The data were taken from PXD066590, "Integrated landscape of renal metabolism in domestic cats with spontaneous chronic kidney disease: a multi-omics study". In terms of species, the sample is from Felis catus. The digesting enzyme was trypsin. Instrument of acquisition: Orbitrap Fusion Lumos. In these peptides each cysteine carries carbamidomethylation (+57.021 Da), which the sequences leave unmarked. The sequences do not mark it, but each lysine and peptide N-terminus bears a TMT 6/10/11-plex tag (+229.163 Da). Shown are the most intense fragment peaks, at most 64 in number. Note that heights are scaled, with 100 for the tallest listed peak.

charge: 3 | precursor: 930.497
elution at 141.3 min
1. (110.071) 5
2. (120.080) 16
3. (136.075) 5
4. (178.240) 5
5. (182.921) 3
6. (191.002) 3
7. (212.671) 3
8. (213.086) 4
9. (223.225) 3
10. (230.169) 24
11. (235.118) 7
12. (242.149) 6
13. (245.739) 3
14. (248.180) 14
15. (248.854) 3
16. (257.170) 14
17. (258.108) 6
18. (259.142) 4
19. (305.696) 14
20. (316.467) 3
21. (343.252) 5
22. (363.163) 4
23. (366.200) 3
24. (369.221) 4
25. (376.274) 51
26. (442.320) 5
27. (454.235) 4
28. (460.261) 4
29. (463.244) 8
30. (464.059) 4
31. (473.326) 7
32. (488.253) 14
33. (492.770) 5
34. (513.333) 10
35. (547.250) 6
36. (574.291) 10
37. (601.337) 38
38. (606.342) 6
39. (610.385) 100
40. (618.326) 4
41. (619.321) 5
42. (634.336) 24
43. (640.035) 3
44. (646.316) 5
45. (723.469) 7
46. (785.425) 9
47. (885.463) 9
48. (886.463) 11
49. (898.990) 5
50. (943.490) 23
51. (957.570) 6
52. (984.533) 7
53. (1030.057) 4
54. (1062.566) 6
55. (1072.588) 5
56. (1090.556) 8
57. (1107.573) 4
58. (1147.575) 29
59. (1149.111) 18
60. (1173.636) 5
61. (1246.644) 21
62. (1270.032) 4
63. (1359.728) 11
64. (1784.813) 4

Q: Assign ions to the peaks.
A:
376.274,y1
513.333,y2
257.170,y2(2+)
610.385,y3
305.696,y3(2+)
723.469,y4
957.570,y6
1072.588,y7
1173.636,y8
488.253,b2
601.337,b3
785.425,b5
886.463,b6
943.490,b7
1090.556,b8
1147.575,b9
1246.644,b10
1359.728,b11
460.261,a2
1062.566,a8
235.118,internal PH
242.149,internal IQ
258.108,internal QE
363.163,internal TGFG
547.250,internal PSTGFG
110.071,immonium H
120.080,immonium F
230.169,whole tag

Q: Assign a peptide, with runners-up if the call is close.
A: EELPSTGFGVIQETDFSIPHK
Est. probability: 99%
Also possible: -

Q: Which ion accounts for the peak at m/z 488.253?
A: The signal at m/z 488.253 corresponds to b2, namely the first 2 residues (EE), charge 1+.

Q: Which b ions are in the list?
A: b2, b3, b5, b6, b7, b8, b9, b10 and b11.

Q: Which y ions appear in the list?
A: y1, y2, y3, y4, y6, y7 and y8.

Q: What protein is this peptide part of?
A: VWFA domain-containing protein (VWA8, A0ABI7Y807), residues 1314 to 1334.